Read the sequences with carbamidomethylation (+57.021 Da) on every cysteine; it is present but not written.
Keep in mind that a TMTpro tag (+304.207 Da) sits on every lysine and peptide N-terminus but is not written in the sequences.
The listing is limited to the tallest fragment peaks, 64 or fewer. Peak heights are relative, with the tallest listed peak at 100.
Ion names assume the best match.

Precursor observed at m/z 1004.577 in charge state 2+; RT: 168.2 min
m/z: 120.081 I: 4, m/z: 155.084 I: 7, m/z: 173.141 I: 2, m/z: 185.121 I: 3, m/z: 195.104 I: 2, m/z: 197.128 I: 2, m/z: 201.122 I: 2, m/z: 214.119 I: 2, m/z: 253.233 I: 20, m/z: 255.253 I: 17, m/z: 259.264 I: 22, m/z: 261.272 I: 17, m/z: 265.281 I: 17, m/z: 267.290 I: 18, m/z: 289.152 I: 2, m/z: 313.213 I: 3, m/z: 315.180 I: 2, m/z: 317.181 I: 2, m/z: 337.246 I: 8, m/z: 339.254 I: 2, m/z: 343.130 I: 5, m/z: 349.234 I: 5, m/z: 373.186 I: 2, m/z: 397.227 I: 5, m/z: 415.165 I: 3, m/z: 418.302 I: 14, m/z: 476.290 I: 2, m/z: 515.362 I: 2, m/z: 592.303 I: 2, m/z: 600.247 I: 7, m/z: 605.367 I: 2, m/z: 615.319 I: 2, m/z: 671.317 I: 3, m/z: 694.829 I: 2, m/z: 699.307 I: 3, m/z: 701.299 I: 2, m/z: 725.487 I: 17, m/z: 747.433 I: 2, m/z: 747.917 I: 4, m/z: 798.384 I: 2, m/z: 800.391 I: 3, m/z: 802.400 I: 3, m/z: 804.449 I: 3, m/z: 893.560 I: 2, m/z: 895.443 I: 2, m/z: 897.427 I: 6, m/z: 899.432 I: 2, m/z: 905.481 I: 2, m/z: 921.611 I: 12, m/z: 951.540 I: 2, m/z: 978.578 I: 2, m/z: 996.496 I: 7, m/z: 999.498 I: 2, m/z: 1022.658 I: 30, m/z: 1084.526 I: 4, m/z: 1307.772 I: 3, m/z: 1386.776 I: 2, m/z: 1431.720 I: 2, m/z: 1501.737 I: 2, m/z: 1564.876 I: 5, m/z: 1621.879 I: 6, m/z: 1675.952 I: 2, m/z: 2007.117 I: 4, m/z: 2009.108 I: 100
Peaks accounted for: 1022.658 b7, 725.487 b4, 418.302 b1, 921.611 b6, 1564.876 b13, 1307.772 b10
Best match: LPPLPVTPGMEGAGVVVA - high
Elemental formula: C86[13C]7H155N19[15N]2O25S
Intensity explained: 18%
Cleavages seen: 6 of 17
Protein: Synaptic vesicle membrane protein VAT-1 homolog (A0A8C2LCW7)
Protein's organism: Cricetulus griseus
Precursor neutral mass: 2007.139 Da
Cleavage: one end was not made by the enzyme

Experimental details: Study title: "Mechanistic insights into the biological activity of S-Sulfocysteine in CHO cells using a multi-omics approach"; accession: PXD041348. The sample derives from Cricetulus griseus. Experimental condition: run type: fraction series; strain: CHO-K1 GS; material: cells; extract: tryptic peptides, high pH reversed-phase fraction; fraction: fraction 3. The digesting enzyme was trypsin. Spectra were acquired on timsTOF Pro.